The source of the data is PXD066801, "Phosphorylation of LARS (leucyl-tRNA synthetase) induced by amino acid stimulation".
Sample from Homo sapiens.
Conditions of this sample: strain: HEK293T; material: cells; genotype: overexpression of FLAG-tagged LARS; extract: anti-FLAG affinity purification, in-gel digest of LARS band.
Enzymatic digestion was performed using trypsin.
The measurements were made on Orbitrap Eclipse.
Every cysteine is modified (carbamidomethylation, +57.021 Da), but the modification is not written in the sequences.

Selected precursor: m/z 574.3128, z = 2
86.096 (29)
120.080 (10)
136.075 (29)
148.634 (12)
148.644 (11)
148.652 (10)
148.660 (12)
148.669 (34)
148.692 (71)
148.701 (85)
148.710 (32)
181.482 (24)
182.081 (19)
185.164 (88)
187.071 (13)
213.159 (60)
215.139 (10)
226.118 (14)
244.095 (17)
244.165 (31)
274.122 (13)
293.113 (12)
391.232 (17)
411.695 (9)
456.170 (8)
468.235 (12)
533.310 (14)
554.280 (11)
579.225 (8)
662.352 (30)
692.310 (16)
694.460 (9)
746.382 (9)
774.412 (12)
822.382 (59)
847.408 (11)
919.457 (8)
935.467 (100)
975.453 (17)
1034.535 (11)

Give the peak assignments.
{"y(2) +PK": 244.17, "y(3) +F": 391.23, "y(5) +AA": 533.31, "y(6) +E": 662.35, "y(7) +C": 822.38, "y(7)++": 411.70, "y(8) +L": 935.47, "y(8)++": 468.24, "y(9) +V": 1034.54, "b(2) +LV": 213.16, "a(2)": 185.16, "LC internal": 274.12, "immonium L/I": 86.10, "immonium F": 120.08}

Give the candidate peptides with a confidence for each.
LVLCEAAFPK, probability 0.99

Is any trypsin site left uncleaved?
No site was missed.